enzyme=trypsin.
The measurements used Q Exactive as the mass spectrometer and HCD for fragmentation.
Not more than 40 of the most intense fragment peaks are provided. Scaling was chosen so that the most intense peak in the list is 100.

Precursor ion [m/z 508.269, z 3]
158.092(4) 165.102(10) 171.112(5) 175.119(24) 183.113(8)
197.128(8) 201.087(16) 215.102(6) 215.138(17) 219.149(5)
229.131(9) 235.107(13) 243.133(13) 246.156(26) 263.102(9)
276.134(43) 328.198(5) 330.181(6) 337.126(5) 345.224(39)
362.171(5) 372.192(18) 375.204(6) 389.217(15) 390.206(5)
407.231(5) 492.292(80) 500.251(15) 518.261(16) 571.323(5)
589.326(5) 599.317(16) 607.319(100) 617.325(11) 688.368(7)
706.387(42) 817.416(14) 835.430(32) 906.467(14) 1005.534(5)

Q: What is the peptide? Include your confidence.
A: ELFQVAEVDFVAR
Probability correct: 0.99

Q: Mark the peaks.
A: y5 607.319, y4 492.292, internal-FQ 276.134, y6 706.387, y3 345.224, y7 835.430, y2 246.156, y1 175.119, b3-H2O 372.192, a2 215.138, b5-H2O 599.317, internal-AE 201.087, b4 518.261, internal-LFQ 389.217, b4-H2O 500.251, y8 906.467, internal-DF-CO 235.107, b2 243.133, b5 617.325, y2-NH3 229.131, internal-DF 263.102, b6 688.368, internal-VD 215.102, internal-FQV 375.204, internal-VDF 362.171, y9 1005.534, y3-NH3 328.198, internal-VA 171.112, b3 390.206, y1-NH3 158.092